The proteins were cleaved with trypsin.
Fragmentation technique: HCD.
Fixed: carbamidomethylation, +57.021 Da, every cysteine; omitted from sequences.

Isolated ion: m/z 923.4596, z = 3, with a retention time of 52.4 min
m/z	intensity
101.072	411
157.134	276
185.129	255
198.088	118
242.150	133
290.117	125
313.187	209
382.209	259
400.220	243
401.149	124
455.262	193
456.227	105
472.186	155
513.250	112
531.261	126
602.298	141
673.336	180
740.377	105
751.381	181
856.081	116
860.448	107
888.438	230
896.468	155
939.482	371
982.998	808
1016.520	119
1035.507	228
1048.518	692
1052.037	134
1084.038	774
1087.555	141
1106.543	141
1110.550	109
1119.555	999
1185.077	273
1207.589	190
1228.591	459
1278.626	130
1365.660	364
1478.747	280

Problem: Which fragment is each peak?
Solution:
m/z 751.381: y7+
m/z 888.438: y8+
m/z 1035.507: y9+
m/z 1106.543: y10+
m/z 1207.589: y11+
m/z 1278.626: y12+
m/z 1365.660: y13+
m/z 1478.747: y14+
m/z 860.448: y16++
m/z 939.482: y18++
m/z 982.998: y19++
m/z 1048.518: y20++
m/z 1084.038: y21++
m/z 1119.555: y22++
m/z 1185.077: y23++
m/z 1228.591: y24++
m/z 185.129: b2+
m/z 313.187: b3+
m/z 400.220: b4+
m/z 531.261: b5+
m/z 602.298: b6+
m/z 673.336: b7+
m/z 1016.520: y20-CH4SO++
m/z 1052.037: y21-CH4SO++
m/z 1087.555: y22-CH4SO++
m/z 1110.550: y22-H2O++
m/z 382.209: b4-H2O+
m/z 513.250: b5-H2O+
m/z 157.134: a2+
m/z 242.150: internal LQ
m/z 290.117: internal SMA
m/z 101.072: Imm-Q

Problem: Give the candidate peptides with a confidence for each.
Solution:
- ALQSMAAMSSAQIISATAFHSSM(ox)ALAR [secure, 99%]

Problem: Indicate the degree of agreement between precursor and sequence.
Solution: The calculated m/z is 923.4558, so the error is +4.1 ppm.

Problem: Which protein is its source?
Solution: Transcriptional enhancer factor TEF-3 (TEAD4, Q15561), residues 126 to 152.